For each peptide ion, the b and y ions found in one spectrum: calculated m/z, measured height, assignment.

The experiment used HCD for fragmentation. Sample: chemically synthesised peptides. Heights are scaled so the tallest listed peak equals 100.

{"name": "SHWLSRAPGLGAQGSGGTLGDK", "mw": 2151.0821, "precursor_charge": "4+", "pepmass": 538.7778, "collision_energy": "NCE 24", "mz": [147.113, 225.098, 319.161, 367.688, 411.888, 432.245, 454.574, 460.228, 473.581, 496.757, 533.293, 553.299, 581.809, 590.314, 617.328, 647.336, 681.357, 709.868, 734.368, 791.389], "y": [10, 30, 16, 8, 10, 12, 7, 9, 15, 6, 24, 20, 61, 19, 100, 54, 22, 38, 16, 52], "ion": ["y1", "b2", "y3", "y8²⁺", "b12³⁺", "y4", "b13³⁺", "y10²⁺", "b14³⁺", "b9²⁺", "y5", "b10²⁺", "b11²⁺", "y6", "b12²⁺", "y7", "b13²⁺", "b14²⁺", "y8", "y9"]}

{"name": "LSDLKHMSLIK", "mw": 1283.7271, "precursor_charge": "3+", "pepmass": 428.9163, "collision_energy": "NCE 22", "mz": [147.113, 201.123, 260.197, 316.150, 364.710, 456.734, 485.299, 513.276, 542.813, 569.818, 586.329, 728.412, 1025.545], "y": [7, 9, 2, 2, 5, 1, 9, 4, 41, 5, 100, 4, 1], "ion": ["y1", "b2", "y2", "b3", "y6²⁺", "b8²⁺", "y8²⁺", "b9²⁺", "y9²⁺", "b10²⁺", "y10²⁺", "y6", "b9"]}

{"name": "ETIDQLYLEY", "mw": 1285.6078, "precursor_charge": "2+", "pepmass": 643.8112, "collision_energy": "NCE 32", "mz": [182.081, 231.098, 311.124, 424.208, 459.209, 587.267, 587.271, 700.351, 700.355, 863.415], "y": [100, 6, 10, 4, 4, 13, 13, 27, 27, 14], "ion": ["y1", "b2", "y2", "y3", "b4", "b5", "y4", "b6", "y5", "b7"]}

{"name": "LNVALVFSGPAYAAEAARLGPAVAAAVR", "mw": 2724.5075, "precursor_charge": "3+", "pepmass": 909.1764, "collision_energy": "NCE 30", "mz": [175.119, 228.134, 327.203, 398.240, 511.324, 610.392, 611.873, 757.461, 828.963, 913.008, 941.518, 985.034, 986.536, 1058.568, 1108.103, 1164.645, 1200.163], "y": [8, 29, 24, 28, 18, 11, 3, 3, 3, 31, 60, 54, 8, 100, 59, 22, 20], "ion": ["y1", "b2", "b3", "b4", "b5", "b6", "y13²⁺", "b7", "y17²⁺", "y19²⁺", "y20²⁺", "y21²⁺", "b20²⁺", "y22²⁺", "y23²⁺", "y24²⁺", "y25²⁺"]}

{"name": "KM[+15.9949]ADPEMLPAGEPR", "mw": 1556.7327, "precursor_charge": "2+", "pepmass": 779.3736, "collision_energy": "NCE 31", "mz": [175.119, 272.172, 276.138, 347.175, 462.202, 548.776, 626.326, 688.297, 739.410, 870.450, 932.422, 999.493, 1096.546, 1211.573, 1282.610, 1286.576, 1429.645], "y": [5, 22, 4, 3, 30, 2, 29, 2, 10, 9, 7, 3, 100, 10, 15, 3, 4], "ion": ["y1", "y2", "b2", "b3", "b4", "y10²⁺", "y6", "b6", "y7", "y8", "b8", "y9", "y10", "y11", "y12", "b12", "y13"]}

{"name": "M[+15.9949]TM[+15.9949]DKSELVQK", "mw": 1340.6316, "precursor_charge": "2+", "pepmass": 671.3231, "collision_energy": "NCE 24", "mz": [147.113, 249.090, 275.171, 374.240, 484.707, 487.324, 511.153, 534.241, 547.282, 598.270, 703.398, 831.493, 855.322, 968.406, 1067.475, 1093.556, 1195.533], "y": [65, 18, 76, 25, 36, 31, 55, 25, 24, 59, 38, 46, 37, 64, 100, 17, 57], "ion": ["y1", "b2", "y2", "y3", "b8²⁺", "y4", "b4", "b9²⁺", "y9²⁺", "b10²⁺", "y6", "y7", "b7", "b8", "b9", "y9", "b10"]}

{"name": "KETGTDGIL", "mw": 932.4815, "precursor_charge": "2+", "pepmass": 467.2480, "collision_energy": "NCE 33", "mz": [132.102, 245.186, 258.145, 316.648, 359.193, 416.214, 517.262, 632.289, 689.310, 802.394], "y": [100, 4, 7, 3, 7, 7, 18, 12, 75, 36], "ion": ["y1", "y2", "b2", "b6²⁺", "b3", "b4", "b5", "b6", "b7", "b8"]}

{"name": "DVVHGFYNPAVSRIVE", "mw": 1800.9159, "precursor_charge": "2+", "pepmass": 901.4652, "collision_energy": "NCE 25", "mz": [148.060, 215.103, 247.129, 314.171, 451.230, 508.251, 516.314, 603.346, 655.320, 676.354, 702.414, 721.862, 744.883, 773.452, 778.404, 794.418, 818.383, 827.939, 843.952, 870.504, 932.426, 984.547, 1100.516, 1147.611, 1199.584, 1294.679, 1351.700, 1488.759], "y": [3, 8, 1, 3, 35, 14, 1, 12, 16, 1, 3, 7, 100, 2, 15, 25, 11, 37, 9, 23, 16, 15, 3, 18, 6, 9, 36, 6], "ion": ["y1", "b2", "y2", "b3", "b4", "b5", "y4", "y5", "b6", "y12²⁺", "y6", "b13²⁺", "y13²⁺", "y7", "b14²⁺", "y14²⁺", "b7", "b15²⁺", "y15²⁺", "y8", "b8", "y9", "b10", "y10", "b11", "y11", "y12", "y13"]}